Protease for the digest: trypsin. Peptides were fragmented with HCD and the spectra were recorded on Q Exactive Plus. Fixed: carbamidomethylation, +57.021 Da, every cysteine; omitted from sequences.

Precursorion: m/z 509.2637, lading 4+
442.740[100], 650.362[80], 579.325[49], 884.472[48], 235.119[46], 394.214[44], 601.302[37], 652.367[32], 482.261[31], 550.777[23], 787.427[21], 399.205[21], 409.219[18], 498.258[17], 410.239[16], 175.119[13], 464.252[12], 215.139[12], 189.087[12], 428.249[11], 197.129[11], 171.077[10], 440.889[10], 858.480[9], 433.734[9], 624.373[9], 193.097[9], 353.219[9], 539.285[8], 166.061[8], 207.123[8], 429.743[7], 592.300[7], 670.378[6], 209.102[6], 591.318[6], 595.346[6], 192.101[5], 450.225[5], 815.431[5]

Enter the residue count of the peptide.
18 residues in total.

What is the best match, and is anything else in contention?
ELKELGYTSEPHAAVAYR
Confidence: 99%

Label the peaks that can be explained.
y1	175.119
y3	409.219
y5	579.325
y6	650.362
y7	787.427
y7²⁺	394.214
y8	884.472
y8²⁺	442.740
y10²⁺	550.777
y11²⁺	601.302
b6	670.378
y9-H2O²⁺	498.258
y11-H2O²⁺	592.300
b3-H2O	353.219
b4-H2O	482.261
b5-H2O	595.346
b6-H2O	652.367
b7-H2O	815.431
a2	215.139
TS-H2O internal	171.077
TS internal	189.087
PH-CO internal	207.123
HA internal	209.102
PH internal	235.119
KELG internal	428.249

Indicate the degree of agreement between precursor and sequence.
That is an error of +1.9 ppm, since the calculated m/z is 509.2627.

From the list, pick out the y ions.
y1, y3, y5, y6, y7, y8, y10 and y11.

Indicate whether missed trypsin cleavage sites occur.
It contains 1, located after K3.